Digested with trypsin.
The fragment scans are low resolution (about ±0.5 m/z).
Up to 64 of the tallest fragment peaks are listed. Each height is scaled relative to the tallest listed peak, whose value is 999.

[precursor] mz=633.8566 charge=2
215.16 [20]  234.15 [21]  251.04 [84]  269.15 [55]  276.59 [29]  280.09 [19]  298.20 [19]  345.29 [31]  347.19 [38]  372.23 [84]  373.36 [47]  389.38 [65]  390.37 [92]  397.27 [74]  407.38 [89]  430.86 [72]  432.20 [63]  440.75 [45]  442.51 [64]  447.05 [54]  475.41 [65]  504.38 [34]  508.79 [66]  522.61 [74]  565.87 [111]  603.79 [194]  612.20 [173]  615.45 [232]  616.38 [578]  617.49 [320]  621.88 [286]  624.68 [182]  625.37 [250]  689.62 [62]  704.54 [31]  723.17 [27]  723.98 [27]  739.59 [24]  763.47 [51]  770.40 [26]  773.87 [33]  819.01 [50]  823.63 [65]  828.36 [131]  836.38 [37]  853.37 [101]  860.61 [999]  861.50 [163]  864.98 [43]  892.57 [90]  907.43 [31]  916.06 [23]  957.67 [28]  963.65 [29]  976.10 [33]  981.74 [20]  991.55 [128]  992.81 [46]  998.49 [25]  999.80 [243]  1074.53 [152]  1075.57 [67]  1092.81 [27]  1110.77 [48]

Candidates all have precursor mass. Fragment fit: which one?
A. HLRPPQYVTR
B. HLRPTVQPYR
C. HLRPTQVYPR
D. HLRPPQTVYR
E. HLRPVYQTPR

A
Matched b and y fragment ions: 12 for A, 9 for B, 8 for C, 8 for D and 10 for E.

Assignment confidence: confident, 99%
Assigned peaks:
251.04 b2
389.38 b3-H2O
390.37 b3-NH3
407.38 b3
430.86 y7++
504.38 b4
624.68 p-H2O++
763.47 y6
860.61 y7
861.50 y7 M+1
892.57 b7
963.65 a8
991.55 b8
1074.53 b9-H2O
1092.81 b9